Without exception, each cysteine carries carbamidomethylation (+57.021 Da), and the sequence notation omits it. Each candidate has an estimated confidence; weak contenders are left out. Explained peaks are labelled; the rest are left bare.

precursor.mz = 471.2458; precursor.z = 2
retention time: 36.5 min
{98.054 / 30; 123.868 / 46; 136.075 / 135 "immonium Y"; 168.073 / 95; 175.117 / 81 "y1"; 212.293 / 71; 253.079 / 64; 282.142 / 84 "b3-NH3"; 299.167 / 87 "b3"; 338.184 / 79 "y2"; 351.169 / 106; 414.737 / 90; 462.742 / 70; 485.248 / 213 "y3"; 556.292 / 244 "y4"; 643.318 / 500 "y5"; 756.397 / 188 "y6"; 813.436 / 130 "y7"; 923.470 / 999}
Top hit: QGISAFYR (confidence 99%)
Chemical formula: C43H64N12O12; Calculated monoisotopic mass: 940.4767 Da; Precursor mass error: +0.4 ppm; Matched intensity: 53%; Backbone bonds with an ion: 7 of 7; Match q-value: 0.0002; Source protein: LD30467p (M1BP, Q9VHM3); Residues: 93-100; Organism: Drosophila melanogaster; Measured neutral mass: 940.477 Da; Order not fixed by the main ion series: none

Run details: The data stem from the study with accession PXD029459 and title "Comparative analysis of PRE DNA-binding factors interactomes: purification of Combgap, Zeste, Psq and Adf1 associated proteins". Derived from Drosophila melanogaster. Experimental condition: strain: S2 cells; material: nuclear extract; extract: immunoprecipitation eluate. The protein sample was treated with trypsin for digestion. Measured on Orbitrap Fusion Lumos.